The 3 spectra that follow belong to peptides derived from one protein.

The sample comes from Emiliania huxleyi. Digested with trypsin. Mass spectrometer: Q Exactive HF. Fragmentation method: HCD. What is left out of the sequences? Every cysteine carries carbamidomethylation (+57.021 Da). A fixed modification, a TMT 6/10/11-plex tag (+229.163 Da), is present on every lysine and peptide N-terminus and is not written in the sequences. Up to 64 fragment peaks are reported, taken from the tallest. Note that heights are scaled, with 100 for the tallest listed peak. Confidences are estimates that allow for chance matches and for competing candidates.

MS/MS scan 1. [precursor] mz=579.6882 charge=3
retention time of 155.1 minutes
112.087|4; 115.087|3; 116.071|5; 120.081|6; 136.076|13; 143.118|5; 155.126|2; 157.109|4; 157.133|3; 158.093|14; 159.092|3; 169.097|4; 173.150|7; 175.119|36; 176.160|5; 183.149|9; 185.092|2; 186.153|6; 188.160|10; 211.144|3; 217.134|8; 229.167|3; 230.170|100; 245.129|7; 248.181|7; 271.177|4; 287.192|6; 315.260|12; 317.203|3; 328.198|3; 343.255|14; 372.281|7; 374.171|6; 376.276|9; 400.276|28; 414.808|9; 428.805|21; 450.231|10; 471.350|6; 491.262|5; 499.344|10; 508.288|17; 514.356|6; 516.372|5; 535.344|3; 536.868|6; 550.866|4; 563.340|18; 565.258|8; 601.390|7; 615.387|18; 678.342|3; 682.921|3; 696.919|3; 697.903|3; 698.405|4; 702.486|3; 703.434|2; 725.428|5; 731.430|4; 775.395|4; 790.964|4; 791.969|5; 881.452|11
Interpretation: LGVKPFEYGLR
Conf.: 99%
Marked peaks: 175.119 is y1; 508.288 is y4; 881.452 is y7; 697.903 is y10 2+; 343.255 is b1; 400.276 is b2; 499.344 is b3; 428.805 is b4 2+; 550.866 is b6 2+; 615.387 is b7 2+; 696.919 is b8 2+; 725.428 is b9 2+; 157.109 is y1-H2O; 158.093 is y1-NH3; 271.177 is y2-NH3; 328.198 is y3-NH3; 491.262 is y4-NH3; 315.260 is a1; 372.281 is a2; 471.350 is a3; 217.134 is PF-CO internal; 245.129 is PF internal; 374.171 is PFE internal; 514.356 is GVK internal; 731.430 is KPFE internal; 112.087 is immonium R-NH3; 120.081 is immonium F; 136.076 is immonium Y; 230.170 is whole tag; 698.405 is y10 2+ 13C

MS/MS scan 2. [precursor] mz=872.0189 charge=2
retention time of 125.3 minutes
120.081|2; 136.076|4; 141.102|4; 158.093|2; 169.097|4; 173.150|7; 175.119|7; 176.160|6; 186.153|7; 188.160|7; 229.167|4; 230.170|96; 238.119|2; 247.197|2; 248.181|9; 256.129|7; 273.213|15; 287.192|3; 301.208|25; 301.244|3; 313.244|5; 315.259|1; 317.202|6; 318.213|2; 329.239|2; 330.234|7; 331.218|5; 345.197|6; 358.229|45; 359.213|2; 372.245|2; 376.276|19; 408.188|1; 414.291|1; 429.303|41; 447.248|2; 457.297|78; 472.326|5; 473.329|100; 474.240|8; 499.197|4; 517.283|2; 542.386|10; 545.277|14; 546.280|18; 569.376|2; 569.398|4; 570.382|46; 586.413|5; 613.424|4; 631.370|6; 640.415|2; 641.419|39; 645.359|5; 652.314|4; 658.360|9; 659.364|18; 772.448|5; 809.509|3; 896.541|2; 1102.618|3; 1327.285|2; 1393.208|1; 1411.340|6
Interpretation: AGVIAPASCTIPK
Conf.: 99%
Marked peaks: 376.276 is y1; 473.329 is y2; 586.413 is y3; 1102.618 is y8; 301.208 is b1; 358.229 is b2; 457.297 is b3; 570.382 is b4; 641.419 is b5; 809.509 is b7; 896.541 is b8; 273.213 is a1; 330.234 is a2; 429.303 is a3; 542.386 is a4; 613.424 is a5; 141.102 is AP-CO internal; 169.097 is AP internal; 238.119 is PAS-H2O internal; 256.129 is PAS internal; 230.170 is whole tag

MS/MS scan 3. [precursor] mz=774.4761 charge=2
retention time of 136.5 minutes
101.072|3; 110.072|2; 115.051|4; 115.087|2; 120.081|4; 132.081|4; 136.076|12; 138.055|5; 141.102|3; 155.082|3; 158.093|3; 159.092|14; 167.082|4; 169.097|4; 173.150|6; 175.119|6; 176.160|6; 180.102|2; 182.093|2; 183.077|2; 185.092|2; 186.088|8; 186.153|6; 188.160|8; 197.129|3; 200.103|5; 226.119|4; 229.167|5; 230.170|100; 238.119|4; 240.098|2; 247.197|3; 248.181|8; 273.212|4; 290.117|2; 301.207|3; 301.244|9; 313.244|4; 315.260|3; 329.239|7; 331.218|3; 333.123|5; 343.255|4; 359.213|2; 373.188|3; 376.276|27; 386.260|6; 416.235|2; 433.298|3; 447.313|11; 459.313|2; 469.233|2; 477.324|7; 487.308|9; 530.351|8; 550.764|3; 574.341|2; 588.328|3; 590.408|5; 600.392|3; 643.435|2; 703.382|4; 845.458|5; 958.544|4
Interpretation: VGTSEAALLTK
Conf.: 99%
Marked peaks: 376.276 is y1; 477.324 is y2; 590.408 is y3; 329.239 is b1; 386.260 is b2; 487.308 is b3; 574.341 is b4; 703.382 is b5; 845.458 is b7; 958.544 is b8; 301.244 is a1; 459.313 is a3; 230.170 is whole tag

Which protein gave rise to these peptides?
60S acidic ribosomal protein P0 (EMIHUDRAFT_456254, R1D864).

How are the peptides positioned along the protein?
AGVIAPASCTIPK (114-126), VGTSEAALLTK (168-178), LGVKPFEYGLR (179-189).

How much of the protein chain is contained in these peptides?
Sequence coverage is 11% (35 of 317 residues).